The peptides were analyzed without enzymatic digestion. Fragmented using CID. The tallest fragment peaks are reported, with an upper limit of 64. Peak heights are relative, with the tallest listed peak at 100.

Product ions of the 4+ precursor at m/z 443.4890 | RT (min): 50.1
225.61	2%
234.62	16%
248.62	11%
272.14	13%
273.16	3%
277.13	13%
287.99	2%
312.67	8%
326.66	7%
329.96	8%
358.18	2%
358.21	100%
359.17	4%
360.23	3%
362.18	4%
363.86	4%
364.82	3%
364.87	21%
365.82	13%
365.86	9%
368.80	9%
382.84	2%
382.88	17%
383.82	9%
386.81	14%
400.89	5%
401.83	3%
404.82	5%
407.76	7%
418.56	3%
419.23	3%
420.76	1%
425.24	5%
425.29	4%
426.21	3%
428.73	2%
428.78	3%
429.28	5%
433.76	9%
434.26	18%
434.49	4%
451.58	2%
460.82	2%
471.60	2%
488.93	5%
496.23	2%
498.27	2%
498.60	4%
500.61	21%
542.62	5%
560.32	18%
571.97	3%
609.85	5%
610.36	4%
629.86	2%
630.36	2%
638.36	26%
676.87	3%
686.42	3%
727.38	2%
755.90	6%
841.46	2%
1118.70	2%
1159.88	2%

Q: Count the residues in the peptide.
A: Its length is 16 residues.

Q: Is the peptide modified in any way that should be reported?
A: No, none to report.

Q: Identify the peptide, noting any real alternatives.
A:
1. RDSHGVAQVRFVTGNK (0.99)

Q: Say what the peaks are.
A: b4(2+) = 248.62, b2 = 272.14, b5(2+) = 277.13, b6(2+) = 326.66, b3 = 359.17, b7(2+) = 362.18, b11(3+) = 418.56, y4 = 419.23, b8(2+) = 426.21, b12(3+) = 451.58, y13(3+) = 471.60, b4 = 496.23, y14(3+) = 500.61, y10(2+) = 560.32, y11(2+) = 609.85, y12-17(2+) = 629.86, y12-17(2+) 13C = 630.36, y12(2+) = 638.36, b12(2+) = 676.87, b13(2+) = 727.38, b14(2+) = 755.90

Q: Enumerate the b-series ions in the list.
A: b2, b3, b4, b5, b6, b7, b8, b11, b12, b13 and b14.

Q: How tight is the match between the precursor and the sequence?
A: The calculated value is m/z 443.4894, and the resulting error is -0.9 ppm.

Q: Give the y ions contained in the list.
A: y4, y10, y11, y12, y13 and y14.

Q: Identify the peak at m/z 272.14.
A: m/z: 272.14 | Ion: b2 | Description: the first 2 residues (RD), charge 1+